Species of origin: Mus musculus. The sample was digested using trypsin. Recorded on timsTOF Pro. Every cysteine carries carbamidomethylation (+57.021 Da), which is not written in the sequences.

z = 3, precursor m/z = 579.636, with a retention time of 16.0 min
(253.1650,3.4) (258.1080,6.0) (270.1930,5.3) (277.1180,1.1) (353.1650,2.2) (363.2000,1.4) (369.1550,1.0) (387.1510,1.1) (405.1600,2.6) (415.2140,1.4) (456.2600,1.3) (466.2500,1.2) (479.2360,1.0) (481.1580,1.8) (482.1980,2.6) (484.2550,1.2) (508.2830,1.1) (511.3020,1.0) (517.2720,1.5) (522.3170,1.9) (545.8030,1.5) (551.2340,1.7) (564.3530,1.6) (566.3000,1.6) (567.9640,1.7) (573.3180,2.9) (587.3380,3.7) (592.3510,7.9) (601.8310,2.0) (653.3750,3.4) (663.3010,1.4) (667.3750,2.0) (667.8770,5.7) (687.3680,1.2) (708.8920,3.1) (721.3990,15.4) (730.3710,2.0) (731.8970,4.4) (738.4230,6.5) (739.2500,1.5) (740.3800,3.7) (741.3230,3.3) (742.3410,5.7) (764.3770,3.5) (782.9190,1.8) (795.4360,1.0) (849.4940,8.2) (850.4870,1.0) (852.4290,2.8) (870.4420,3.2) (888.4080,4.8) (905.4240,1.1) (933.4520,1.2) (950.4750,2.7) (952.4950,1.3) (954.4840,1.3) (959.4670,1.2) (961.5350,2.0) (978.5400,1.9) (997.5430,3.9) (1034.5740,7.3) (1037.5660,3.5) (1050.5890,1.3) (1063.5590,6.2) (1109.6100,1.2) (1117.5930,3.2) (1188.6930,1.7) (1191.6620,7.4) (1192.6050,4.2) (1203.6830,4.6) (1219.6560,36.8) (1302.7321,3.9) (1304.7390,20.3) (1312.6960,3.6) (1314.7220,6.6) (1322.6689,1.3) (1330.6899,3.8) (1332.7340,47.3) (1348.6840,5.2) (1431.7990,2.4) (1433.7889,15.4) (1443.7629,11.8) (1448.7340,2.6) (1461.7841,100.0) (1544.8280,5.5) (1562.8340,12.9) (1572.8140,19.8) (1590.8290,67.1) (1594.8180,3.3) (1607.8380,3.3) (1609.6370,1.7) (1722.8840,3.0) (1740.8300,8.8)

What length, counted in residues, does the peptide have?
The peptide is 15 residues long.

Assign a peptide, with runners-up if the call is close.
LRPPGAEKPSWLEEQ
Estimated confidence: 99%

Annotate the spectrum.
253.1650 -> b2-NH3+; 258.1080 -> y2-H2O+; 270.1930 -> b2+; 387.1510 -> y3-H2O+; 405.1600 -> y3+; 484.2550 -> internal PSWL; 508.2830 -> b10-H2O++; 592.3510 -> b6+; 721.3990 -> b7+; 742.3410 -> internal PSWLEE; 849.4940 -> b8+; 888.4080 -> y7+; 1191.6620 -> a11+; 1219.6560 -> b11+; 1304.7390 -> a12+; 1314.7220 -> b12-H2O+; 1332.7340 -> b12+; 1433.7889 -> a13+; 1443.7629 -> b13-H2O+; 1461.7841 -> b13+; 1562.8340 -> a14+; 1572.8140 -> b14-H2O+; 1590.8290 -> b14+

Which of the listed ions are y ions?
y3 and y7.